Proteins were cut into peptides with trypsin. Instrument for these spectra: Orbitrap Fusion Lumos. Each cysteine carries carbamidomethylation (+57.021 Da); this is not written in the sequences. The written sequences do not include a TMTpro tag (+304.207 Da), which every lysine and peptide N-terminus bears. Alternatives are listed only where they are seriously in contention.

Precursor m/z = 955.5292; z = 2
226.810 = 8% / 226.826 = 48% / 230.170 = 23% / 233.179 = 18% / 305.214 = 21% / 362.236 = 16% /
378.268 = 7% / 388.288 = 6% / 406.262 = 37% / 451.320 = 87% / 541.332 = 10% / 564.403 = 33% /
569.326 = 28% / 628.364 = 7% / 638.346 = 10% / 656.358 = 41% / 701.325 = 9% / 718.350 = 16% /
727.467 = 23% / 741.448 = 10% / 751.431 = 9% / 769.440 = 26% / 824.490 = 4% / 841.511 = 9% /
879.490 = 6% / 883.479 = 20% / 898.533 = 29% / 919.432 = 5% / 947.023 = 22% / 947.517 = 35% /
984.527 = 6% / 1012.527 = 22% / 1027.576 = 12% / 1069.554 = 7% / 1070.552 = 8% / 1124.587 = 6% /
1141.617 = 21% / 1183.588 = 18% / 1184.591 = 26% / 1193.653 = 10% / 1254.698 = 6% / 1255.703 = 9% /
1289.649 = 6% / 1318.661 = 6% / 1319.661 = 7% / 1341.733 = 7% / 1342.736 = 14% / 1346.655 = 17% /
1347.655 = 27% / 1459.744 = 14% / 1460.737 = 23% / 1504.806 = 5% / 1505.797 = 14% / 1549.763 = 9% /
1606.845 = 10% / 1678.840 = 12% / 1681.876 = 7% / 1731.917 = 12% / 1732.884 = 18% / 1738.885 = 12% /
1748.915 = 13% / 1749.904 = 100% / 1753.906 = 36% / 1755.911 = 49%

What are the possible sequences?
TYSINEGNYIK (almost certain, 99%)

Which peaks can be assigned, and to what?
{"y1 +K": 451.32, "y2 +I": 564.40, "y3 +Y": 727.47, "y4 +N": 841.51, "y5 +G": 898.53, "y6 +E": 1027.58, "y7 +N": 1141.62, "y8 +I": 1254.70, "y9 +S": 1341.73, "y10 +Y": 1504.81, "b1 +T": 406.26, "b2 +Y": 569.33, "b3 +S": 656.36, "b4 +I": 769.44, "b5 +N": 883.48, "b6 +E": 1012.53, "b7 +G": 1069.55, "b8 +N": 1183.59, "b9 +Y": 1346.66, "b10 +I": 1459.74, "y4-NH3": 824.49, "y7-NH3": 1124.59, "b3-H2O": 638.35, "b4-H2O": 751.43, "a1": 378.27, "a2": 541.33, "a3": 628.36, "a4": 741.45, "a6": 984.53, "a9": 1318.66, "prec-NH3²⁺": 947.02, "tag ion": 305.21, "prec-NH3²⁺ M+1": 947.52, "b7 M+1": 1070.55, "b8 M+1": 1184.59, "a9 M+1": 1319.66, "b9 M+1": 1347.66, "b10 M+1": 1460.74}

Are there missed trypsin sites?
No missed sites.

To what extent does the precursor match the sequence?
Error -0.2 ppm vs. calculated m/z 955.5294.